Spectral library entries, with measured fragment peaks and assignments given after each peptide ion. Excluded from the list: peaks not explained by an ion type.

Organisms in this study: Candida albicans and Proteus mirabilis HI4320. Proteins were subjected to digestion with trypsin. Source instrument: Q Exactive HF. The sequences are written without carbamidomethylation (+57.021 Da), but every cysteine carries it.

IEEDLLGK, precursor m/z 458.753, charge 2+
129.102 : 0.396 y_1-H2O,
130.086 : 0.175 y_1-NH3,
147.113 : 0.293 y_1,
186.124 : 0.328 y_2-H2O,
204.134 : 1.000 y_2,
215.139 : 0.868 a_2,
243.134 : 0.269 b_2,
284.197 : 0.208 LLG internal,
317.219 : 0.733 y_3,
356.109 : 0.527 EED-H2O internal,
358.161 : 0.403 EDL internal,
374.119 : 0.459 EED internal,
430.302 : 0.300 y_4,
487.203 : 0.287 b_4,
545.328 : 0.142 y_5,
656.367 : 0.162 y_6-H2O,
674.375 : 0.312 y_6,
803.413 : 0.353 y_7
Probability correct: 99%